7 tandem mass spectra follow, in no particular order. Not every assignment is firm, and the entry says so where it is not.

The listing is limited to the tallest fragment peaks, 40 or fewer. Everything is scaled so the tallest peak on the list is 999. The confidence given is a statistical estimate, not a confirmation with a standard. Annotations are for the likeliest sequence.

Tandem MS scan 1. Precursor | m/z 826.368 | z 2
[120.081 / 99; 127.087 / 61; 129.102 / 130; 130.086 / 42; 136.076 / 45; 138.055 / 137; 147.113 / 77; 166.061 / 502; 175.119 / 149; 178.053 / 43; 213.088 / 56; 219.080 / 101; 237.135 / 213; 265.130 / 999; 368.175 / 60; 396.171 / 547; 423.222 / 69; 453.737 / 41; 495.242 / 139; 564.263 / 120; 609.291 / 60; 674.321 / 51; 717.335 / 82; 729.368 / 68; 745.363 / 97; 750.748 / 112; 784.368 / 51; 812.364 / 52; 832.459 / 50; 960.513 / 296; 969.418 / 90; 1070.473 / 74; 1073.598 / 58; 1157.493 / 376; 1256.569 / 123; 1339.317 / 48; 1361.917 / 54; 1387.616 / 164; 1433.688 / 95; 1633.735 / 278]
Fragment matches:
  147.113 y1
  423.222 y3
  609.291 y5
  969.418 y9
  1070.473 y10
  1157.493 y11
  1256.569 y12
  1387.616 y13
  166.061 b1
  265.130 b2
  396.171 b3
  495.242 b4
  129.102 y1-H2O
  130.086 y1-NH3
  564.263 b5-H2O
  237.135 a2
  368.175 a3
  120.081 imm(F)
Candidate peptides:
1. [+27.9949]-HVMVSTGTSDADFEK: 90%
Intensity explained: 66%
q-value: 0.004
Neutral mass: 1650.721 Da

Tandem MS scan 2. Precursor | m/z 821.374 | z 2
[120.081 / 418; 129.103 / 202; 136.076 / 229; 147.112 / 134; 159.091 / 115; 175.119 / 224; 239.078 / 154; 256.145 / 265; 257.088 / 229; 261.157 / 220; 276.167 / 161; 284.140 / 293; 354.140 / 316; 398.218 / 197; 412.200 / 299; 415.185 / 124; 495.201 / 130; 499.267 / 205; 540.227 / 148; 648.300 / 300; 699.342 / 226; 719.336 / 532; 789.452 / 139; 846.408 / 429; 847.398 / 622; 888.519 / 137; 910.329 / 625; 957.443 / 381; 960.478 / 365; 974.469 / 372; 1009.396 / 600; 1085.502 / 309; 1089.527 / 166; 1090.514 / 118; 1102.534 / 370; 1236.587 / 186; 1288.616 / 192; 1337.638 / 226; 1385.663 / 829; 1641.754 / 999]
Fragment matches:
  147.112 y1
  261.157 y2
  398.218 y3
  499.267 y4
  699.342 y6
  846.408 y7
  974.469 y8
  1102.534 y9
  1288.616 y10
  1385.663 y11
  257.088 b2
  354.140 b3
  540.227 b4
  129.103 y1-H2O
  957.443 y8-NH3
  1085.502 y9-NH3
  239.078 b2-H2O
  1641.754 prec
  256.145 internal PW-CO
  284.140 internal PW
  412.200 internal PWQ
  120.081 imm(F)
  159.091 imm(W)
Candidate peptides:
1. [+27.9949]-NNPWQQFAETHNK: 85%
Intensity explained: 60%
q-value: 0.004
Neutral mass: 1640.733 Da

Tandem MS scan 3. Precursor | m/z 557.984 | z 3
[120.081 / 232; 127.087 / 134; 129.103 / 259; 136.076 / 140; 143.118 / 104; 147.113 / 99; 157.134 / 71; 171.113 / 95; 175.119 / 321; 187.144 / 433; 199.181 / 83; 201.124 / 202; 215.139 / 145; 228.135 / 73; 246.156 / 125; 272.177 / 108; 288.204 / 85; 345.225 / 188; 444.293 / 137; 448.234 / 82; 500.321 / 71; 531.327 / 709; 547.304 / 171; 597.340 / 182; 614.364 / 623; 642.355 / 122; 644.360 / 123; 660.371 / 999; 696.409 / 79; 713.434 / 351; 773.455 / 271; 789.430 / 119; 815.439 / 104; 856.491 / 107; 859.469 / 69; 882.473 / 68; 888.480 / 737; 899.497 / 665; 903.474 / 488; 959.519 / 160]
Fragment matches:
  175.119 y1
  246.156 y2
  345.225 y3
  444.293 y4
  531.327 y5
  660.371 y6
  773.455 y7
  888.480 y8
  959.519 y9
  500.321 b4
  614.364 b5
  713.434 b6
  899.497 b8
  642.355 y6-H2O
  597.340 b5-NH3
  696.409 b6-NH3
  882.473 b8-NH3
  143.118 internal VA-CO
  171.113 internal VA
  201.124 internal TV
Candidate peptides:
1. KK[+43.0058]TVNVADIESVVAR: 85%
Intensity explained: 67%
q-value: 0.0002
Neutral mass: 1670.930 Da

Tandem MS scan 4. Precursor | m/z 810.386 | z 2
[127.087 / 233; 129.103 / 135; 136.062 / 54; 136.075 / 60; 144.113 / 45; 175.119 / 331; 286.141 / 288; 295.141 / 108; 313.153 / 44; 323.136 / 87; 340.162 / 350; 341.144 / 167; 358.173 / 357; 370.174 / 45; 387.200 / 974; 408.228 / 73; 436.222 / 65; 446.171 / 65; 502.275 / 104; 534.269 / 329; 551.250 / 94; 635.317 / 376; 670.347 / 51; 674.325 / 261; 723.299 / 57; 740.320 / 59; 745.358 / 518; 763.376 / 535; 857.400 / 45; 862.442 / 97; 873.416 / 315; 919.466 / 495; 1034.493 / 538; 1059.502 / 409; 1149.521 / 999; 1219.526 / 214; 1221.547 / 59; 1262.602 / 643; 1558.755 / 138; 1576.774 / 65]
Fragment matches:
  175.119 y1
  387.200 y3
  534.269 y4
  635.317 y5
  763.376 y6
  862.442 y7
  919.466 y8
  1034.493 y9
  1149.521 y10
  1262.602 y11
  358.173 b3
  857.400 b8
  370.174 y3-NH3
  745.358 y6-H2O
  340.162 b3-H2O
  341.144 b3-NH3
  740.320 b7-H2O
Candidate peptides:
1. EGK[+43.0058]LDDGVQTFPDR: 85%
2. [+43.0058]-EGKLDDGVQTFPDR: 5%
Intensity explained: 69%
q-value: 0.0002
Neutral mass: 1618.757 Da

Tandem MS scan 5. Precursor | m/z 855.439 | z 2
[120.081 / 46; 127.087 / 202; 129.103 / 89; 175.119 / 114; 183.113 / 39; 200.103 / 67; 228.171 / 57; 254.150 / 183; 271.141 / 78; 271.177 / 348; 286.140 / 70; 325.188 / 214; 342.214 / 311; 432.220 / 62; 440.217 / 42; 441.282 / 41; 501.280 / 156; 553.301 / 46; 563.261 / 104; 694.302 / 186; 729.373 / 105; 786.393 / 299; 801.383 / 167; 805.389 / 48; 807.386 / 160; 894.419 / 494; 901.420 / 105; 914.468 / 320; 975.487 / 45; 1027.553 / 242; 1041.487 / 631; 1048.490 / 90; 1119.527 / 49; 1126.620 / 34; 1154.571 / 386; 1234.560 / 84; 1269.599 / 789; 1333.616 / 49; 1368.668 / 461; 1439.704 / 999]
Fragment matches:
  175.119 y1
  432.220 y3
  563.261 y4
  694.302 y5
  807.386 y6
  894.419 y7
  1041.487 y8
  1154.571 y9
  1269.599 y10
  1368.668 y11
  1439.704 y12
  271.177 b2
  342.214 b3
  441.282 b4
  254.150 b2-NH3
  325.188 b3-NH3
  286.140 internal AVD
  120.081 imm(F)
Candidate peptides:
1. VK[+43.0058]AVDLFSLMMQER: 85%
Intensity explained: 70%
Neutral mass: 1708.863 Da

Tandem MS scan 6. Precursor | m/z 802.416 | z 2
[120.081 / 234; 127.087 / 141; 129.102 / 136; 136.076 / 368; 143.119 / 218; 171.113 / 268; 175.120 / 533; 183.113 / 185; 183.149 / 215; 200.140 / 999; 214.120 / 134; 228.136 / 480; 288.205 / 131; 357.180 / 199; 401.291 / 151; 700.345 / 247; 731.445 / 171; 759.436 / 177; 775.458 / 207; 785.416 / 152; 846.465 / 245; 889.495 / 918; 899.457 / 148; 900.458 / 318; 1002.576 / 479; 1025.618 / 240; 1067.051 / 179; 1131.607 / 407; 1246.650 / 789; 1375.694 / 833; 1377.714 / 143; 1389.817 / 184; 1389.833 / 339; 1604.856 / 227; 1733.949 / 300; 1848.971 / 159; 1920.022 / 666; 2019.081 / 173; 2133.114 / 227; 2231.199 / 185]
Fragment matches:
  175.120 y1
  288.205 y2
  401.291 y3
  775.458 y6
  889.495 y7
  1002.576 y8
  1246.650 y10
  1375.694 y11
  228.136 b2
  357.180 b3
  200.140 a2
Candidate peptides:
1. NLEDELNC[+57.0215]TLLIR isolated at M+1: 50%
2. NLEDELNC[+57.0215]TLLLR isolated at M+1: 50%
Neutral mass: 1602.817 Da (M+1 peak)

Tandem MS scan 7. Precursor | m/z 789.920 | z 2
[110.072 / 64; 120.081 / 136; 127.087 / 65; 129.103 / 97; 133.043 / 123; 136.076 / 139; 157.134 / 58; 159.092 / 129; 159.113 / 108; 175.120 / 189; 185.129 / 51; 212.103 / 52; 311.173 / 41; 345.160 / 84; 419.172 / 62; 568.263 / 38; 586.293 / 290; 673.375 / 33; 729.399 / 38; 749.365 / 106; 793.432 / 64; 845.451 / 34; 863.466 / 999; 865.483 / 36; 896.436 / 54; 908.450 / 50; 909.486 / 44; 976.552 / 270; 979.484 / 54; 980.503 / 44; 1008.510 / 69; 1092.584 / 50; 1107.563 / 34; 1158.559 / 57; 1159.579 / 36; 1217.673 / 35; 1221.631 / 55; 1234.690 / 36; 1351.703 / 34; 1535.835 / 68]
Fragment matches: no ion series assigned
Candidate peptides: no reliable match
Neutral mass: 1577.825 Da

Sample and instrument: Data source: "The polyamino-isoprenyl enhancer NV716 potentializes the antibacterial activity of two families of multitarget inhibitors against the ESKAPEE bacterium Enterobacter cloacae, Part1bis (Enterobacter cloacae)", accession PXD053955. The sample was prepared from Enterobacter cloacae. Cells treated overnight with probe plus NV716 were bead-lysed, clicked to desthiobiotin-PEG3-azide and enriched on streptavidin. Proteins ran briefly into a NuPAGE gel and were trypsin digested. LC-MS/MS ran on a Q Exactive Plus with HCD, label-free quantification. The proteins were cleaved with trypsin. Data were collected on Q Exactive Plus. Processing: isotope clusters collapsed and converted to charge 1; other peaks left as measured.